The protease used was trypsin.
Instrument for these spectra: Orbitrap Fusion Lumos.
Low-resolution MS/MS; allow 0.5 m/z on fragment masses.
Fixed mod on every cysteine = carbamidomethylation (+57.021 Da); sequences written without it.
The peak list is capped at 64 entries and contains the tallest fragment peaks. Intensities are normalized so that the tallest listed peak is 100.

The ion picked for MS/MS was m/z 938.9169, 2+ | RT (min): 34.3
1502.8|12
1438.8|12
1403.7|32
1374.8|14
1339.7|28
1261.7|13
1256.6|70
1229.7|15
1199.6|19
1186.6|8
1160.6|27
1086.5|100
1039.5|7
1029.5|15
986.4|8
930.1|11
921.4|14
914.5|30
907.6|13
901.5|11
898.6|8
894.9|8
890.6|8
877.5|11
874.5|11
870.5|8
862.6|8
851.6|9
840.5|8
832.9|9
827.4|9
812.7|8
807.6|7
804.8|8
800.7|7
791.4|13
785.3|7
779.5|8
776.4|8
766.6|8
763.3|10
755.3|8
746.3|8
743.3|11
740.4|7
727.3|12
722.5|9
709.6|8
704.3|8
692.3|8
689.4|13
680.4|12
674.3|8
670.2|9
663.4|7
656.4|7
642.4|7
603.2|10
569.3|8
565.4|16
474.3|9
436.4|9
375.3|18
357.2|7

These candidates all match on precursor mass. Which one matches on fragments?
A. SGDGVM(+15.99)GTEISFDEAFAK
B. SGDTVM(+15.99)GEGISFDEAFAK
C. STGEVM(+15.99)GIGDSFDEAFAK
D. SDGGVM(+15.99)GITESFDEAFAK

C, which is STGEVM(+15.99)GIGDSFDEAFAK.

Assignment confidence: 99%
Annotation: b(4)-18 at 357.2 | b(4) at 375.3 | y(4) at 436.4 | b(5) at 474.3 | y(5) at 565.4 | y(6)-17 at 663.4 | y(6) at 680.4 | a(8) at 763.3 | b(8) at 791.4 | y(15)-18^2 at 807.6 | y(7) at 827.4 | y(8) at 914.5 | precursor-18^2 at 930.1 | y(9) at 1029.5 | y(10) at 1086.5 | y(11) at 1199.6 | y(12) at 1256.6 | y(13) at 1403.7 | y(14) at 1502.8